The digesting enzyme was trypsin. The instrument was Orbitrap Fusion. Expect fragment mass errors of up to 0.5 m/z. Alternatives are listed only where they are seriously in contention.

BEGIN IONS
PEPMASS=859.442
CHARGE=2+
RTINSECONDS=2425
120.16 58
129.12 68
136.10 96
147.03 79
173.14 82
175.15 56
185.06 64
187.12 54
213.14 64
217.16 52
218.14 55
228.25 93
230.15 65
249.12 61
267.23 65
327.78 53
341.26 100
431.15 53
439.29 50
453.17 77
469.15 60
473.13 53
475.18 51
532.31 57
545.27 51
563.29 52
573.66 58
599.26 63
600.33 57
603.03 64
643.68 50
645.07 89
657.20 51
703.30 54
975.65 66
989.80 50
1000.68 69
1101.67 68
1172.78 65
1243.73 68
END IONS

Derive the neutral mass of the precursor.
1716.869 Da, obtained as 2 × (m/z − 1.00728).

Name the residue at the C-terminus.
Lysine, written K.

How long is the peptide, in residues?
Length: 17 residues.

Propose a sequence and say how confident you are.
* NMSAAAATELIIEGQAK - near certain

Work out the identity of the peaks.
147.03 (y_1) | 532.31 (y_5) | 1000.68 (y_9) | 1101.67 (y_10) | 1172.78 (y_11) | 1243.73 (y_12) | 475.18 (b_5) | 129.12 (y_1-H2O) | 599.26 (b_7-H2O) | 218.14 (y_2 or a_2)

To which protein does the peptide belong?
Phosphoenolpyruvate-protein phosphotransferase (ptsI, Q9WXI6), residues 97 to 113.

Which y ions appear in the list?
y1, y5, y9, y10, y11 and y12.

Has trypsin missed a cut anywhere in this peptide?
Missed sites: 0.

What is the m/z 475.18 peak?
The peak at m/z 475.18 comes from b_5, that is, the first 5 residues (NMSAA), charge 1+.